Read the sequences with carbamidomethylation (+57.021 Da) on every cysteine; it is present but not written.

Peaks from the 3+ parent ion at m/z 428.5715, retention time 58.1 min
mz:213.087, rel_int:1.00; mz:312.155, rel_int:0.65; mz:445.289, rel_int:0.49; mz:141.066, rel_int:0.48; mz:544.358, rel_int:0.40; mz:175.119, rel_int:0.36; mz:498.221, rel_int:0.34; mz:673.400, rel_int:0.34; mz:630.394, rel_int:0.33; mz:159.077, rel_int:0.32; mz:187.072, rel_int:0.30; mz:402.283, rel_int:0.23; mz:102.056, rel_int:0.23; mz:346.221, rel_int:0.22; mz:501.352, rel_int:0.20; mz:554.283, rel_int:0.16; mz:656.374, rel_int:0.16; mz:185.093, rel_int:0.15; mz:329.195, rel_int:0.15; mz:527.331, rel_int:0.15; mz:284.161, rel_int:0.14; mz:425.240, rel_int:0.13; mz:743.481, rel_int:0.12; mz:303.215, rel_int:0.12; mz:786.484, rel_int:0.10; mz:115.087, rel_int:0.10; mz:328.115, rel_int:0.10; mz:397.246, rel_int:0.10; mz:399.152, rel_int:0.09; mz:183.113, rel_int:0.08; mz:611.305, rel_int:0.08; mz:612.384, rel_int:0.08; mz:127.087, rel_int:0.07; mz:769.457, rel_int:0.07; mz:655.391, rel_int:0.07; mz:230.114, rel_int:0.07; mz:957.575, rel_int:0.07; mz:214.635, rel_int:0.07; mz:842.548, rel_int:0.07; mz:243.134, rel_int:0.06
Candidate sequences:
- ADPDVIEVVK[+43.0058]R, probable, 90%
Calculated monoisotopic mass: 1282.6881 Da | Intensity explained: 73% | Bonds covered: 8 of 10 | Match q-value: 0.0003 | Order taken from the database: A1-D2, P3-D4
Peaks accounted for: 102.056 (imm E); 159.077 (a2); 175.119 (y1); 185.093 (int(DP-28)); 187.072 (b2); 213.087 (int(DP)); 214.635 (y3-17^2+); 243.134 (int(IE)); 312.155 (int(PDV)); 328.115 (int(DPD)); 329.195 (y2-17); 346.221 (y2); 399.152 (b4); 425.240 (int(PDVI)); 445.289 (y3); 498.221 (b5); 527.331 (y4-17); 544.358 (y4); 554.283 (int(PDVIE)); 611.305 (b6); 655.391 (y5-18); 656.374 (y5-17); 673.400 (y5); 769.457 (y6-17); 786.484 (y6)

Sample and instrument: Taxon: Methanococcus maripaludis. Conditions of this sample: strain: JJ (DSM 2067); genome: CP026606; material: cells; medium: McSe medium. Proteins were cut into peptides with trypsin. MS instrument: Q Exactive | fragmentation: HCD.